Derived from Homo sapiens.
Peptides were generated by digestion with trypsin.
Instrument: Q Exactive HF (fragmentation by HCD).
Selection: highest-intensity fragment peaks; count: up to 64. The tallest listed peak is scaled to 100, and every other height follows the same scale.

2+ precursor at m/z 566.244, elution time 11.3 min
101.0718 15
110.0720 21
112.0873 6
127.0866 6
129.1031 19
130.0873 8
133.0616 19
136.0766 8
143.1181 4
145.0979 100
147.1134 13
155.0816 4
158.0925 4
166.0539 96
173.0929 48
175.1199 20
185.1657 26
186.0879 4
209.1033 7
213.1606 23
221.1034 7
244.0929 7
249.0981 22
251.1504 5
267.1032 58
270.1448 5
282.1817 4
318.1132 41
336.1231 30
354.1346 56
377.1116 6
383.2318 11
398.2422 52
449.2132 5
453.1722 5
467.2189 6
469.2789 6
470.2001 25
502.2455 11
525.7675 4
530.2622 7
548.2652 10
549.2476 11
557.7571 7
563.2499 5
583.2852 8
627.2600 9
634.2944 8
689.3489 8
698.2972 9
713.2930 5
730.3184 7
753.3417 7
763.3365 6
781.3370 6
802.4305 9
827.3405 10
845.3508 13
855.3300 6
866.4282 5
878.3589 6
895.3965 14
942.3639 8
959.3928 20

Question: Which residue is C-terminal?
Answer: Residue: asparagine (N).

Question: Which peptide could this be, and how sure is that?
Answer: TANDM(+15.99)IHAEN
Est. probability: 0.99

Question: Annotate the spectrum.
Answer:
133.0616	y1
470.2001	y4
583.2852	y5
730.3184	y6
845.3508	y7
959.3928	y8
173.0929	b2
244.0929	y2-H2O
453.1722	y4-NH3
713.2930	y6-NH3
827.3405	y7-H2O
895.3965	y8-CH4SO
942.3639	y8-NH3
155.0816	b2-H2O
781.3370	b7-H2O
145.0979	a2
377.1116	NDM(+15.99) internal
110.0720	immonium H

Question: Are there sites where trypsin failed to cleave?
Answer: No.

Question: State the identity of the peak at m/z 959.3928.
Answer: m/z 959.3928 = y8; the last 8 residues (NDMIHAEN), charge 1+.

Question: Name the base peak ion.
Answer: Peak m/z 145.0979 -> a2: the first 2 residues (TA), charge 1+, minus CO.